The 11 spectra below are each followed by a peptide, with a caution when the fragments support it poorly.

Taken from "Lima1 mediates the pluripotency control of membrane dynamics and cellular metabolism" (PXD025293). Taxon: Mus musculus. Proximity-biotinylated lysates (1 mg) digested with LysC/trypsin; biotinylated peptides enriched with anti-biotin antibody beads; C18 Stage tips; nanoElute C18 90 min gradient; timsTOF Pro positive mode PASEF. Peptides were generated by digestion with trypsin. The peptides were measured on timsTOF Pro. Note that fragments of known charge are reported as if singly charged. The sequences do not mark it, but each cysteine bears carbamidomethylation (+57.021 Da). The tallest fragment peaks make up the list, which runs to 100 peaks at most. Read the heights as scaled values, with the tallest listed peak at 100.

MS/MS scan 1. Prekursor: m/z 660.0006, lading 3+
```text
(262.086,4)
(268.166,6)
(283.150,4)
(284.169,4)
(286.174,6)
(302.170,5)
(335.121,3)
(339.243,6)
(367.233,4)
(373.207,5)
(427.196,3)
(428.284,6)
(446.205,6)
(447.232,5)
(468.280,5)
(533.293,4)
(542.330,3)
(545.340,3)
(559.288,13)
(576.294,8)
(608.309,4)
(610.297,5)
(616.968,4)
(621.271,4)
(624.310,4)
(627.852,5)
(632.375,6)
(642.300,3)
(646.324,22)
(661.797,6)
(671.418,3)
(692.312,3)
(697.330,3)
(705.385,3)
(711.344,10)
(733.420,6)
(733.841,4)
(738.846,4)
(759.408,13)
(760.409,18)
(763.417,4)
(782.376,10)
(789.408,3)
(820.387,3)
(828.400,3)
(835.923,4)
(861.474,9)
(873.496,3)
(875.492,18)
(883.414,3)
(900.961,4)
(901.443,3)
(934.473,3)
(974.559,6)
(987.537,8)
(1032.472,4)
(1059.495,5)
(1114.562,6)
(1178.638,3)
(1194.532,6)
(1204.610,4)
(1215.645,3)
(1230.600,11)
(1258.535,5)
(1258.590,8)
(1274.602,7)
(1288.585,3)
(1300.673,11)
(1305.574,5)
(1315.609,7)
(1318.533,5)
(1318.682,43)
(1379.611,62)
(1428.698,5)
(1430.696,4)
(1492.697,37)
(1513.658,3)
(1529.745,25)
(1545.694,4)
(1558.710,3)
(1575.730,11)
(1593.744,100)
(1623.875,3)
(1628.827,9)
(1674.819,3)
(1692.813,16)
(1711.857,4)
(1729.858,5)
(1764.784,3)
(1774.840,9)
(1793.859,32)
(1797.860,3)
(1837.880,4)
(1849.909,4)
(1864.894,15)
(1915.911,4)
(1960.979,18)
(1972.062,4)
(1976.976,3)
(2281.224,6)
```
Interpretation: LATVTLGQAGM(ox)HATYYHK (99%)
Modified residues: oxidation on M11; Chemical formula: C88H136N24O26S; Precursor mass error: +1.1 ppm; Source protein: Mitochondrial import receptor subunit TOM40 homolog (Tomm40, Q9QYA2); Residues whose order the peaks leave open: A9-H12, H17-K18
Peak annotations: y2 284.169, y3 447.232, y4 610.297, y5 711.344, y6 782.376, y10 1194.532, y11^2+ 661.797, y12 1379.611, y13 1492.697, y14 1593.744, y15 1692.813, y16 1793.859, y17 1864.894, b3 286.174, y9-64 1059.495, y11-64 1258.590, y11-17 1305.574, y12-64 1315.609, y13-64 1428.698, y14-64 1529.745, y14-18 1575.730, y16-64 1729.858, b3-18 268.166, b4-18 367.233, b5-18 468.280, TVT internal 302.170, ATVT internal 373.207

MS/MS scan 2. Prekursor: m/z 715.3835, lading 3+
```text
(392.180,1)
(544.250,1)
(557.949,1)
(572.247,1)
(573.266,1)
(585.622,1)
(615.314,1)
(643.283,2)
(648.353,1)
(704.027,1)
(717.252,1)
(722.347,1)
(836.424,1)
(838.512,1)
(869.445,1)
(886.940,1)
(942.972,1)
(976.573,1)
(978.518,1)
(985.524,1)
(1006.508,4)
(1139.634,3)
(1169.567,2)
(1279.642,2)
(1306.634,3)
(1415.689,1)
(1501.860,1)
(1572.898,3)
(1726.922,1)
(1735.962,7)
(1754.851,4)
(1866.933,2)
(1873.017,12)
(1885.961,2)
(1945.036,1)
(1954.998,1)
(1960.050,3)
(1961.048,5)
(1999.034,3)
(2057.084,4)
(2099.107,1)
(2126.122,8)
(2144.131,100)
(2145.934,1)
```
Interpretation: SPSHYALLHYHHGAVTLLK (99%)
Modified residues: none; Chemical formula: C100H150N28O25; Precursor mass error: -1.9 ppm; Source protein: ER membrane protein complex subunit 1 (Emc1, Q8C7X2); Residues whose order the peaks leave open: S1-P2, G13-L17, L18-K19
Peak annotations: y8 838.512, y13 1501.860, y14 1572.898, y15 1735.962, y16 1873.017, y17 1960.050, b5 572.247, b6 643.283, b8 869.445, b9 1006.508, b10 1169.567, b11 1306.634, b12^2+ 722.347, b17^2+ 942.972, b17-18 1866.933, a5 544.250, a9 978.518, precursor 2144.131, y17 iso1 1961.048

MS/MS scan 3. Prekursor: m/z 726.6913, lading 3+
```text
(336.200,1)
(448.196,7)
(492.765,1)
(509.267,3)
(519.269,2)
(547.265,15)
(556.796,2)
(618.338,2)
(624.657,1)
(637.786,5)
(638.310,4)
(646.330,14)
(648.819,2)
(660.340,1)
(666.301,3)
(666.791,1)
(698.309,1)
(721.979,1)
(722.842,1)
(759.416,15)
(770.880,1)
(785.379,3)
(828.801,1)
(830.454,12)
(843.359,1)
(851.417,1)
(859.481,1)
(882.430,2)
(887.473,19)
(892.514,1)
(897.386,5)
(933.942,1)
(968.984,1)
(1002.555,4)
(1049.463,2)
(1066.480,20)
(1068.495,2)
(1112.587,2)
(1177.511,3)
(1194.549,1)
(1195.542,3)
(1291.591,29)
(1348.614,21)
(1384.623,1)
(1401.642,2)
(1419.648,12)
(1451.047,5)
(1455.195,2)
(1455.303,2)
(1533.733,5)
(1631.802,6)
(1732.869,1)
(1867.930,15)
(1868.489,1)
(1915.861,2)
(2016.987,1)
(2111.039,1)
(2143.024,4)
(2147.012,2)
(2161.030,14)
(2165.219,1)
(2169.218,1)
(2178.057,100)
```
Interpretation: YFHVVIAGPQDS(-h2o)PFEGGTFK (55%) / YFHVVIAGPQD(-h2o)SPFEGGTFK (35%)
Positional isomers that this scan does not fully resolve.
Source protein: Ubiquitin-conjugating enzyme E2 N (Ube2n, P61089)
Peak annotations for the leading candidate: y5 509.267, y6 638.310, y7 785.379, y8 882.430, y10 1066.480, y11 1194.549, y12 1291.591, y13 1348.614, y14 1419.648, y16 1631.802, y18 1867.930, b3 448.196, b4 547.265, b5 646.330, b6 759.416, b7 830.454, b8 887.473, b9^2+ 492.765, b10 1112.587, b10^2+ 556.796, b12^2+ 648.819, b14^2+ 770.880, y10-17 1049.463, y11-17 1177.511, y12-17^2+ 637.786, y13-17^2+ 666.301, y14-18 1401.642, b18-18^2+ 933.942, a4 519.269, a5 618.338, a8 859.481, precursor 2178.057, HVV internal 336.200

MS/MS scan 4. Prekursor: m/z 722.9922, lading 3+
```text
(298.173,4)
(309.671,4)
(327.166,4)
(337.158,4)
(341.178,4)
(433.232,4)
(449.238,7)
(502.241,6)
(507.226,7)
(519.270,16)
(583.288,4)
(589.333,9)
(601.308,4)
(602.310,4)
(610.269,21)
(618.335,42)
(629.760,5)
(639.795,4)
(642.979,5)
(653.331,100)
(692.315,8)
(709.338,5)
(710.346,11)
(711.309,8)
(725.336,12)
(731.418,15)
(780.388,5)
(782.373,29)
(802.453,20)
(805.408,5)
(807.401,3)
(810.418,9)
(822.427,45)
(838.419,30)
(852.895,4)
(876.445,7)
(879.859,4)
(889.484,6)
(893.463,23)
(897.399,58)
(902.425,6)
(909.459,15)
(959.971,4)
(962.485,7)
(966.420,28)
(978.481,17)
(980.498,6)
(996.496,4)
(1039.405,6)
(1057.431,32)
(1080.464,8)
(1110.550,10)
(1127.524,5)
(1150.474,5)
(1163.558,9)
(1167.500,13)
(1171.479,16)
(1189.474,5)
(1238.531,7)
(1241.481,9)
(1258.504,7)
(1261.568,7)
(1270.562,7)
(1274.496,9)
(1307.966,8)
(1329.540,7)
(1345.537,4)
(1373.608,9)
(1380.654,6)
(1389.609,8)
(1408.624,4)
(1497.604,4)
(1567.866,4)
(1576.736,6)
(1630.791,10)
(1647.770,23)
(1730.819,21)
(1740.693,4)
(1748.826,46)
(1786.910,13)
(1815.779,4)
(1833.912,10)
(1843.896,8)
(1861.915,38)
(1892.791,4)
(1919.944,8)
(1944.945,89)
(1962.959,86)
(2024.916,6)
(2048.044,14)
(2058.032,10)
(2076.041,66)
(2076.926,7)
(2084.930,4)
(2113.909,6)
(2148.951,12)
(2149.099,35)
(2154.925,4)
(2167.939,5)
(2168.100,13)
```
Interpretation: no confident match

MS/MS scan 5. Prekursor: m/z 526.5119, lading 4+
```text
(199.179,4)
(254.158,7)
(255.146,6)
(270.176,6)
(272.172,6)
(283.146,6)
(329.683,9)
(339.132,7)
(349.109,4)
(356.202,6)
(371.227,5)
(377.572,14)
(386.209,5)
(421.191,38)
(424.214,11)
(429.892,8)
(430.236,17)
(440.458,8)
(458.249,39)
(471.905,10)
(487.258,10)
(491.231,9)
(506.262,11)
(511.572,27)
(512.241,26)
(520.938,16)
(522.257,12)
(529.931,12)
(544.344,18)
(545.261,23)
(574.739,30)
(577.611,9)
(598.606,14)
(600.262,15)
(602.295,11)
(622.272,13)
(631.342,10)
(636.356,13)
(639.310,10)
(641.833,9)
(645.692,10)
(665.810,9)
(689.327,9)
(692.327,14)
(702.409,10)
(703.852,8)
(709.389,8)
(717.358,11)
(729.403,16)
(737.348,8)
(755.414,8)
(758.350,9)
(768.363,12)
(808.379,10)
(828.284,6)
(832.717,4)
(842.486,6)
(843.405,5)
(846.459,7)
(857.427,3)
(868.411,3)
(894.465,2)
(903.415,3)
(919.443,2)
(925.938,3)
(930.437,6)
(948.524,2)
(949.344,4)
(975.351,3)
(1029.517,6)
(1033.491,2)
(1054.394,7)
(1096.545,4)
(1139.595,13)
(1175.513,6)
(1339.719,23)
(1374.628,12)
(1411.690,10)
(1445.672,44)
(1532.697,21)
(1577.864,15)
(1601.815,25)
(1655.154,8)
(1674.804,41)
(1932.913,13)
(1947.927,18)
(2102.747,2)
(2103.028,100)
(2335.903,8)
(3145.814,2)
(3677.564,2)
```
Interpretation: RPFGISALIVGFDFDGTPR + a calcium ion in place of two protons (+37.947 Da) (site open) (90%)
Source protein: Proteasome subunit alpha type-7 (Psma7, Q9Z2U0)
Peak annotations: y2 272.172, y4 430.236, y5 545.261, y6 692.327, y10^2+ 574.739, y12 1374.628, y13 1445.672, y14 1532.697, b2 254.158, b4 458.249, b6^2+ 329.683, b7 729.403, b8 842.486, b13 1411.690, y2-17 255.146, y7-17 828.284, y8-17 975.351, y11-18^2+ 622.272, y14-17^2+ 758.350, y16-17^2+ 843.405, b7-18^2+ 356.202, precursor-17^4+ 522.257, precursor 2103.028

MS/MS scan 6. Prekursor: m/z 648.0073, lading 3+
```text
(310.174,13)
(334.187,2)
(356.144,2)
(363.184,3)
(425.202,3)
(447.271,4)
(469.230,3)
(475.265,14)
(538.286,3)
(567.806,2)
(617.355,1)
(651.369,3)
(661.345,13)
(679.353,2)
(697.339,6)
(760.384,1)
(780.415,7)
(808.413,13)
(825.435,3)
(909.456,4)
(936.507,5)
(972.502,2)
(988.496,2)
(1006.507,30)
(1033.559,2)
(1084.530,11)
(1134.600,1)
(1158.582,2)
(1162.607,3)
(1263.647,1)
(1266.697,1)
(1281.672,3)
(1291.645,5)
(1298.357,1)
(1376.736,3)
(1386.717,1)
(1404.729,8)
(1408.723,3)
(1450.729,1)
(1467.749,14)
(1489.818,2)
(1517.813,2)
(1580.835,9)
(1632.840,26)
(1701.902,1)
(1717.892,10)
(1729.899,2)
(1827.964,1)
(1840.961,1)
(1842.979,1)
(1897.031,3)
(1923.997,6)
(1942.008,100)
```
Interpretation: (pyro)-EIHLWFKPEELIDYK (75%) / none of these (25%)
Peak annotations: y2 310.174, y3 425.202, y4 538.286, y5 651.369, y6 780.415, y7 909.456, y8 1006.507, y9 1134.600, y9^2+ 567.806, y10 1281.672, y11 1467.749, y12 1580.835, y13 1717.892, b4 475.265, b5 661.345, b6 808.413, b7 936.507, b8 1033.559, b9 1162.607, b10 1291.645, b11 1404.729, b12 1517.813, b13 1632.840, y8-18 988.496, y11-17 1450.729, b11-18 1386.717, a3 334.187, a4 447.271, a10 1263.647, a11 1376.736, a12 1489.818, precursor 1942.008, PEE internal 356.144, PEEL internal 469.230, PEELID internal 697.339

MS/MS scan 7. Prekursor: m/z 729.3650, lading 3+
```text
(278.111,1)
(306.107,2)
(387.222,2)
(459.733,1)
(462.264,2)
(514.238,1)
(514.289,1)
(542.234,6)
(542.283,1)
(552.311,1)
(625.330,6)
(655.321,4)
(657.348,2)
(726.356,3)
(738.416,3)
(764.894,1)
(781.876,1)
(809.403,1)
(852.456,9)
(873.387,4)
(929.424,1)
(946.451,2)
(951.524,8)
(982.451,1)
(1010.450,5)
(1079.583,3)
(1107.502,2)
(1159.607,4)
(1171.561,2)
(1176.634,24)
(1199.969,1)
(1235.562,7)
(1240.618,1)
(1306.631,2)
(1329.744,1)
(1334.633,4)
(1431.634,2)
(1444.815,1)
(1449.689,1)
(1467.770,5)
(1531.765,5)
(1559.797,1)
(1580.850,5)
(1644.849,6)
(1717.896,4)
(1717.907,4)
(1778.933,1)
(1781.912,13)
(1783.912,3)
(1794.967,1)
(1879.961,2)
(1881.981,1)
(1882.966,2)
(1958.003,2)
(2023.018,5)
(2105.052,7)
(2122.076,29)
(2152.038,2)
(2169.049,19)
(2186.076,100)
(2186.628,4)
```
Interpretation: W(diox)SVHIAM(ox)HPQVNIYSVTR (85%) / none of these (15%)
Modified residues: dioxidation on W1 and oxidation on M7; Chemical formula: C97H148N28O28S; Precursor mass error: -0.3 ppm; Source protein: Fascin (Fscn1, Q61553); Residues whose order the peaks leave open: W1-S2, S15-R18
Peak annotations: y4 462.264, y5 625.330, y6 738.416, y7 852.456, y8 951.524, y9 1079.583, y10 1176.634, y11^2+ 657.348, y13 1531.765, y14 1644.849, y15 1781.912, b2 306.107, b4 542.234, b5 655.321, b6 726.356, b7 873.387, b8 1010.450, b9 1107.502, b10 1235.562, b11 1334.633, y10-17 1159.607, y13-64 1467.770, y14-64 1580.850, y15-64 1717.907, b8-64 946.451, b10-64 1171.561, b12-17 1431.634, a2 278.111, a4 514.238, a8 982.451, a11 1306.631, precursor 2186.076, PQVNI internal 552.311

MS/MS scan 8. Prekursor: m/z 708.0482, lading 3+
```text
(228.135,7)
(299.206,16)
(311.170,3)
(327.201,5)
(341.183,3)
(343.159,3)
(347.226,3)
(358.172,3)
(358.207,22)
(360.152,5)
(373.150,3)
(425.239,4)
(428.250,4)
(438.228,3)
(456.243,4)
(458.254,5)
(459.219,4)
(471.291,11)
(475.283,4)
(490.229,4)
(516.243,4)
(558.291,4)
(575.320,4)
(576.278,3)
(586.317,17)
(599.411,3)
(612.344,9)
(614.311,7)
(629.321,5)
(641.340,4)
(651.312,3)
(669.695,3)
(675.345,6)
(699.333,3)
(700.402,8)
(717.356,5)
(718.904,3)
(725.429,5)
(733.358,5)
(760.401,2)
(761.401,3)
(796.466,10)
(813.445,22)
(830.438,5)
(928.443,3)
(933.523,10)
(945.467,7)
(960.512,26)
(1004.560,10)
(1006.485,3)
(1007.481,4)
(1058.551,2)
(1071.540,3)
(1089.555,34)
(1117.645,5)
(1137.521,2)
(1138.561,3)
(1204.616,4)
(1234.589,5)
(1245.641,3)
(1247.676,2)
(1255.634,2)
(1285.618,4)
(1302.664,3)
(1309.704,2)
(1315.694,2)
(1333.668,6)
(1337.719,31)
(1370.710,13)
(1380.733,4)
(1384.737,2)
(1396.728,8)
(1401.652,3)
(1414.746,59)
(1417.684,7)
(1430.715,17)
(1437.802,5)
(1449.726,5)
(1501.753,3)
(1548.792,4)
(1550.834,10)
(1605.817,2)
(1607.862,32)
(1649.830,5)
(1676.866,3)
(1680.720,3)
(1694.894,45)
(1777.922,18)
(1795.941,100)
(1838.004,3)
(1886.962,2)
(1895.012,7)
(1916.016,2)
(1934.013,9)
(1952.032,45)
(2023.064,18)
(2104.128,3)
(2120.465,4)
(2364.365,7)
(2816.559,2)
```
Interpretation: VAGVTSGNVGYLAHAIHQVTK (99%)
Modified residues: none; Chemical formula: C94H152N28O28; Precursor mass error: -4.9 ppm; Source protein: Aspartate aminotransferase, mitochondrial (Got2, P05202); Residues whose order the peaks leave open: G10-Y11, V19-K21
Peak annotations: y3 347.226, y4 475.283, y5 612.344, y6 725.429, y7 796.466, y8 933.523, y9 1004.560, y10 1117.645, y12 1337.719, y13^2+ 718.904, y14 1550.834, y15 1607.862, y16 1694.894, y17 1795.941, y18 1895.012, y19 1952.032, y20 2023.064, b3 228.135, b4 327.201, b5 428.250, y4-17 458.254, y17-18 1777.922, y19-18 1934.013, a4 299.206, SGNV internal 358.172, TSGN internal 360.152

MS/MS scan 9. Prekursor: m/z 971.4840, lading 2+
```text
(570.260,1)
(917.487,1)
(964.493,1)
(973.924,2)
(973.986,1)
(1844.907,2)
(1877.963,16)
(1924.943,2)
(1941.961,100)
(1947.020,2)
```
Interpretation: PPM(ox)IDNPNYQGIWKPR (55%) / none of these (45%)
Peak annotations: y15 1844.907, b5 570.260, precursor 1941.961

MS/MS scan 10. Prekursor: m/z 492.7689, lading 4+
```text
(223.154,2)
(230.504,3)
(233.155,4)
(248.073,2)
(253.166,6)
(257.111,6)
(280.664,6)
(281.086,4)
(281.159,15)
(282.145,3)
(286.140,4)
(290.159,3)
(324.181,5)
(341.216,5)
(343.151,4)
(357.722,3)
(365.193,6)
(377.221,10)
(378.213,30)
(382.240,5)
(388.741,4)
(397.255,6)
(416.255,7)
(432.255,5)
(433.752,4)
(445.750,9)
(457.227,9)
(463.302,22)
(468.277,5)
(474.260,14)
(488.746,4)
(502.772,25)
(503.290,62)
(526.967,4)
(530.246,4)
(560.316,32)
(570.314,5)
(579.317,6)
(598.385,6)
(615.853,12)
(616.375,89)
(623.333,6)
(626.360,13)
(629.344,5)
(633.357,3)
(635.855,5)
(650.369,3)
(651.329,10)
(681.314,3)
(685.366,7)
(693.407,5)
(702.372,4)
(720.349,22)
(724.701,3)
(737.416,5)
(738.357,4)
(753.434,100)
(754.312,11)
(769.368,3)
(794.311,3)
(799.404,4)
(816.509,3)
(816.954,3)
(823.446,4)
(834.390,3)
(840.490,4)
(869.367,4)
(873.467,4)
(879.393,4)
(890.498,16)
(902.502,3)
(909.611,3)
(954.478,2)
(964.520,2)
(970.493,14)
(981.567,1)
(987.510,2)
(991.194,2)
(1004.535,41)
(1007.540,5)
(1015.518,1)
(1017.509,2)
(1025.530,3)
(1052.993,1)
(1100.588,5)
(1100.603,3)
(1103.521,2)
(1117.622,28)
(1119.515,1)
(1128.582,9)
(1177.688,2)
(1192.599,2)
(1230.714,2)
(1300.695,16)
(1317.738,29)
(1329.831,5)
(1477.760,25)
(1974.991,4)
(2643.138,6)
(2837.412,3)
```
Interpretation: no peptide assigned

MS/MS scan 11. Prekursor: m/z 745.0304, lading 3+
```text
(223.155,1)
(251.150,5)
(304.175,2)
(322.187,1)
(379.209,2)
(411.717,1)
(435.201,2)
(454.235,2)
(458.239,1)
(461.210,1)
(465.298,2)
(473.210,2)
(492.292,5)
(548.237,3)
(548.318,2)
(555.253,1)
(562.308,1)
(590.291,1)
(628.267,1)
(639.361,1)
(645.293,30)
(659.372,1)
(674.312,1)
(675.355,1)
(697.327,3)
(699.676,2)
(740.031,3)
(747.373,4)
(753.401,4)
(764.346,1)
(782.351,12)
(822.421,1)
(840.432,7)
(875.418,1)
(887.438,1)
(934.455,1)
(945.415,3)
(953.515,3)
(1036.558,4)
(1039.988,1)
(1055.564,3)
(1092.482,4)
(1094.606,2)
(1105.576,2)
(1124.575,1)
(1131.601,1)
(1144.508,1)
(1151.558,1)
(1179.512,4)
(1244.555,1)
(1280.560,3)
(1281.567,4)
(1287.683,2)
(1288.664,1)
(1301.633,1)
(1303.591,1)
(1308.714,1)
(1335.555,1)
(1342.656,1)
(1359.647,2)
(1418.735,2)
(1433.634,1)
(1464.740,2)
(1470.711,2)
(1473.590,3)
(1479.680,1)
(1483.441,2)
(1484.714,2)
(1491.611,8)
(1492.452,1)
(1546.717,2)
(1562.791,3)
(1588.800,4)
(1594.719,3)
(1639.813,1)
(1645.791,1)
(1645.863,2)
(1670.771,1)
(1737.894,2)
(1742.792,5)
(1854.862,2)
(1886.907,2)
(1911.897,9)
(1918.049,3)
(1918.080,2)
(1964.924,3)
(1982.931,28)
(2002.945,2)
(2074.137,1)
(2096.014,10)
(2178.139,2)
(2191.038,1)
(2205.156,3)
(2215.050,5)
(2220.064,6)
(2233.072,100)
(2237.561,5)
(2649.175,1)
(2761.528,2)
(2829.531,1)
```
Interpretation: HLAGLFNSITSFYHPSNN(deam)GR (85%) / HLAGLFNSITSFYHPSN(deam)NGR (15%)
Positional isomers that this scan does not fully resolve.
Modified residues: deamidation on N18; Chemical formula: C100H145N29O30; Precursor mass error: -0.8 ppm; Source protein: Proteasome activator complex subunit 4 (Psme4, Q5SSW2); Residues whose order the peaks leave open: N18-R20
Peak annotations for the leading candidate: y4 461.210, y5 548.237, y6 645.293, y7 782.351, y8 945.415, y8^2+ 473.210, y9 1092.482, y10 1179.512, y11 1280.560, y12^2+ 697.327, y14 1594.719, y16 1854.862, y17 1911.897, y18 1982.931, y19 2096.014, b2 251.150, b3 322.187, b4 379.209, b5 492.292, b6 639.361, b7 753.401, b8 840.432, b9 953.515, b12 1288.664, b14 1588.800, b17 1886.907, y6-17 628.267, y7-18 764.346, y18-18 1964.924, y19-17^2+ 1039.988, b3-18 304.175, b8-18 822.421, b8-18^2+ 411.717, b10-18 1036.558, b11-17 1124.575, a2 223.155, precursor 2233.072, y11 iso1 1281.567